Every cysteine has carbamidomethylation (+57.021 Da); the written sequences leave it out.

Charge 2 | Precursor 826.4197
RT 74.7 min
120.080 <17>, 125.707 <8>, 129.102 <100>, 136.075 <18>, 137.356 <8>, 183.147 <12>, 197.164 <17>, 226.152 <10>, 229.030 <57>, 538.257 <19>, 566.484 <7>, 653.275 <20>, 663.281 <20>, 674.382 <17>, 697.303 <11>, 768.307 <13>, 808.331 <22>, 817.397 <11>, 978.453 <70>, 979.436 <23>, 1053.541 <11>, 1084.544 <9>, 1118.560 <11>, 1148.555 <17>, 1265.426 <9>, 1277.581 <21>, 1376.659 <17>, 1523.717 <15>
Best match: KFVEGLPIN[+0.9840]DFSRE - very strong
Elemental formula: C75H114N18O24
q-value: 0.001
Protein's organism: Homo sapiens
Fragment ions: 120.08 = immonium F, 538.26 = y(4), 653.28 = y(5), 674.38 = b(6), 768.31 = y(6), 817.40 = prec-H2O^2+, 978.45 = y(8), 1148.56 = y(10), 1277.58 = y(11), 1376.66 = y(12), 1523.72 = y(13)

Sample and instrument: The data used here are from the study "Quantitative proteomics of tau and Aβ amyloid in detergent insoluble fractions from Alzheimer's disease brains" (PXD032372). Sample source (organism): Homo sapiens. Recorded for this sample: material: frontal cortex; clinical group: Alzheimer's disease. Peptides were generated by digestion with Lys-N. The peptide ions were fragmented by HCD; the mass spectrometer was Orbitrap Eclipse.